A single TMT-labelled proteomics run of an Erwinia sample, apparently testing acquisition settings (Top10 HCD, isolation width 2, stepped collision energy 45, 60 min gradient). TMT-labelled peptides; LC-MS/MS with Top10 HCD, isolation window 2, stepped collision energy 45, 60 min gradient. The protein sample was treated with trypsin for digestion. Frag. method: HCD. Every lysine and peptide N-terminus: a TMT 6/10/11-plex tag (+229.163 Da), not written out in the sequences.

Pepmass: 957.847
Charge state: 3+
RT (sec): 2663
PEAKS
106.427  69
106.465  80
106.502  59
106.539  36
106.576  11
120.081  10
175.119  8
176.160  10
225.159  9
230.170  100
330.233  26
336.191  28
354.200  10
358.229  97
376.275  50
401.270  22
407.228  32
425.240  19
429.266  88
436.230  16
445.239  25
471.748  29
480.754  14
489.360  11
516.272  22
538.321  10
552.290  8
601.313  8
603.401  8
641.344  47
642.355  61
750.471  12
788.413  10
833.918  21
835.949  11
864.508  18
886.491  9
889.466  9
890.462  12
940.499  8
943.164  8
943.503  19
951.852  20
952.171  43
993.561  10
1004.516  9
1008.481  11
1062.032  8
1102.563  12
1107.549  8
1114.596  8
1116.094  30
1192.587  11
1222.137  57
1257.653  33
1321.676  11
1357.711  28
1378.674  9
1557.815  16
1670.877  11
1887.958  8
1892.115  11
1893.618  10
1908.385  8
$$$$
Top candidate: QAPDFTAAAVLGSGEIVENFNLK and a sodium ion in place of a proton (+21.982 Da), position not fixed by the fragments
Confidence: 90%
Annotation:
120.081: imm. F
230.170: cleaved tag
330.233: a1
358.229: b1
376.275: y1
401.270: a2
429.266: b2
489.360: y2
603.401: y3
641.344: b4
750.471: y4
788.413: b5
835.949: y13++
864.508: y5
889.466: b6
952.171: prec-NH3+++
993.561: y6
1102.563: b9
1116.094: y19++
1222.137: y21++
1257.653: y22++
1557.815: y12
1670.877: y13